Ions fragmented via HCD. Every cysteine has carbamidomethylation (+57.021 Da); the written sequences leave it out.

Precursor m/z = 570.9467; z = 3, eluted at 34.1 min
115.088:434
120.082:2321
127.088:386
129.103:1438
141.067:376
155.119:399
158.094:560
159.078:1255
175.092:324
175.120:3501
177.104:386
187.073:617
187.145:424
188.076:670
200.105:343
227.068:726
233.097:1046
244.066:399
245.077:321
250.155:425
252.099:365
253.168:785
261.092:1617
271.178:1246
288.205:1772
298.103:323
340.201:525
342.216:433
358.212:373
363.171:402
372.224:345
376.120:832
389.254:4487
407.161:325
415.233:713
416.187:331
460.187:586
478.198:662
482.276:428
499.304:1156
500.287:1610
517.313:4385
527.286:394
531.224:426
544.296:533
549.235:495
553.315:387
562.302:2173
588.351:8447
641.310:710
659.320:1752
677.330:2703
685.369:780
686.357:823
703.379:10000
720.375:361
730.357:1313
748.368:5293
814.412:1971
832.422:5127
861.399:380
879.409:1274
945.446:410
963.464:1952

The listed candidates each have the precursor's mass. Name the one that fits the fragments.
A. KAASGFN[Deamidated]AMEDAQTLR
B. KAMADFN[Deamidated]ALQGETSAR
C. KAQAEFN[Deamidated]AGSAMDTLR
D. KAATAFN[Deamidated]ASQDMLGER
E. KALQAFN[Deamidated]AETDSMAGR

KAASGFN[Deamidated]AMEDAQTLR (A).

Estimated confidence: firm
Annotated peaks: 120.082 (Imm-F), 127.088 (b(3)-H2O++), 141.067 (internal AS-H2O), 158.094 (y(1)-NH3), 159.078 (internal AS), 175.120 (y(1)), 187.073 (internal N[Deamidated]A), 200.105 (internal AQ), 227.068 (internal ED-H2O), 233.097 (internal ME-CO), 245.077 (internal ED), 250.155 (y(4)-H2O++), 253.168 (b(3)-H2O), 261.092 (internal ME), 271.178 (b(3)), 288.205 (y(2)), 340.201 (b(4)-H2O), 358.212 (b(4)), 363.171 (internal ASGF), 372.224 (y(3)-NH3), 376.120 (internal MED), 389.254 (y(3)), 407.161 (internal SGFN[Deamidated]), 415.233 (b(5)), 499.304 (y(4)-H2O), 500.287 (y(4)-NH3), 517.313 (y(4)), 544.296 (b(6)-H2O), 562.302 (b(6)), 588.351 (y(5)), 659.320 (b(7)-H2O), 677.330 (b(7)), 685.369 (y(6)-H2O), 686.357 (y(6)-NH3), 703.379 (y(6)), 720.375 (a(8)), 730.357 (b(8)-H2O), 748.368 (b(8)), 814.412 (y(7)-H2O), 832.422 (y(7)), 861.399 (b(9)-H2O), 879.409 (b(9)), 945.446 (y(8)-H2O), 963.464 (y(8))